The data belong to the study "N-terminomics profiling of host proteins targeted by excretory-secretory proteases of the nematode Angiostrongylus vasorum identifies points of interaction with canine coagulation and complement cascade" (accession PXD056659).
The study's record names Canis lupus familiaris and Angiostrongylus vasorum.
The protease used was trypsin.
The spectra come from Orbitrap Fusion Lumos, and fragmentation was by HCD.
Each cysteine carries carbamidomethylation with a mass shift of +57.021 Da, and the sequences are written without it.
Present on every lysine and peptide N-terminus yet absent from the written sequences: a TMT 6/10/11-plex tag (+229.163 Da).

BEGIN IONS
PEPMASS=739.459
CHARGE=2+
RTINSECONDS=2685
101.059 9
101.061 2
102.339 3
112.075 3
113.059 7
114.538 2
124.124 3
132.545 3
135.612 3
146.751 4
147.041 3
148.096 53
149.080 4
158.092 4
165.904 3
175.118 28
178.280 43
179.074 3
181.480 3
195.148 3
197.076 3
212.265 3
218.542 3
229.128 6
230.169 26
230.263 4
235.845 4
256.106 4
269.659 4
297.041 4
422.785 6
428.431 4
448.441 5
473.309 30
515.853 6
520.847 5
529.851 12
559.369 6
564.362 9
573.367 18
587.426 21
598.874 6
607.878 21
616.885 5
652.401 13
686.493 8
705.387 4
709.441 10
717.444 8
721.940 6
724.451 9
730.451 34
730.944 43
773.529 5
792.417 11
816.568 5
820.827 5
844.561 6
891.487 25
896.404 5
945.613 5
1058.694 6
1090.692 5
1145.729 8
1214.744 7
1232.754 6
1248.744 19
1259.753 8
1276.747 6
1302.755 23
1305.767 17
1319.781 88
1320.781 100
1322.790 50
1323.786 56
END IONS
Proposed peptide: KVSATLSSAR [firm, 99%]
Modifications: only the fixed ones; Intensity explained: 37%; Cleavages seen: 9 of 9; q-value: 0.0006; Precursor neutral mass: 1476.903 Da; Termini: one end was not made by the enzyme; Order not shown by the fragments: none
Peaks accounted for:
m/z 158.092: y1-NH3
m/z 175.118: y1
m/z 229.128: y2-NH3
m/z 230.169: intact tag
m/z 473.309: b5++
m/z 520.847: b6-H2O++
m/z 529.851: b6++
m/z 564.362: b7-H2O++
m/z 573.367: b7++
m/z 587.426: b1
m/z 607.878: b8-H2O++
m/z 616.885: b8++
m/z 652.401: b9++
m/z 686.493: b2
m/z 705.387: y7
m/z 730.451: precursor-H2O++
m/z 730.944: precursor-NH3++
m/z 773.529: b3
m/z 792.417: y8
m/z 816.568: a4
m/z 844.561: b4
m/z 891.487: y9
m/z 945.613: b5
m/z 1058.694: b6
m/z 1145.729: b7
m/z 1214.744: b8-H2O
m/z 1232.754: b8